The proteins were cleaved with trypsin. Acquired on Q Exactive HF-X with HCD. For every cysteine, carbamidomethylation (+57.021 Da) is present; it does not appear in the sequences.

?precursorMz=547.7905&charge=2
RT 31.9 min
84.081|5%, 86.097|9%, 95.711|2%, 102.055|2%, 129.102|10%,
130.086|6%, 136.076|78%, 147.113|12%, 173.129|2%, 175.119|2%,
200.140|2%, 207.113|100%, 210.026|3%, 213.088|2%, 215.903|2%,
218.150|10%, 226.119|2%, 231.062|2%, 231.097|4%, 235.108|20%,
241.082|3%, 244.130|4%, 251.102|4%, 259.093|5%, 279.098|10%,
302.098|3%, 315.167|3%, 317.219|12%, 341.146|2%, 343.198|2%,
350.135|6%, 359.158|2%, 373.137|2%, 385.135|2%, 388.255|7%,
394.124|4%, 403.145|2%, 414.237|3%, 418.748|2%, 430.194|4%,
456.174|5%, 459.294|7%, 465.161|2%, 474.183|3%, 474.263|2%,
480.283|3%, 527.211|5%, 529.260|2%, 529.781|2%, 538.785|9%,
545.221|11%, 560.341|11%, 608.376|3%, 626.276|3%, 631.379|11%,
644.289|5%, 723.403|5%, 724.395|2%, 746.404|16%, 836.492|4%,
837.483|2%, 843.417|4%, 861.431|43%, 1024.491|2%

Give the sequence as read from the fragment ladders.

Given a precursor m/z of 547.7905 and a charge of 2+, the neutral mass equals 1093.566 Da.

y series, C-terminal residue first, counted from water plus a proton (19.018):
y1 147.113: +128.095 = K
y3 317.219: +170.106 = a gap that could be A + V, or G + L/I
y4 480.283: +163.064 = Y
y5 608.376: +128.093 = K
y6 723.403: +115.027 = D
y7 836.492: +113.089 = L/I
MH+ - last y ion: 258.08 = tentatively E + E

Combined: {258.08}LDKY{170.106}K. These steps give only the mass of each gap. Each L may be isoleucine.

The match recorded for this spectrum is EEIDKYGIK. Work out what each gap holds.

Gap 258.08 -> EE (258.085)
Gap 170.106 -> GI (170.106)
Whole peptide: calculated 1093.566 Da, measured 1093.566.

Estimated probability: 0.99
Peak labels: 136.076 -> imm. Y | 147.113 -> y1 | 317.219 -> y3 | 129.102 -> y1-H2O | 86.097 -> imm. L/I | 538.785 -> prec-H2O 2+ | 130.086 -> y1-NH3 | 723.403 -> y6 | 84.081 -> imm. K-NH3 | 259.093 -> b2 | 231.097 -> a2 | 836.492 -> y7 | 241.082 -> b2-H2O | 480.283 -> y4 | 608.376 -> y5 | 102.055 -> a1 | 418.748 -> y7 2+ | 474.263 -> y8-H2O 2+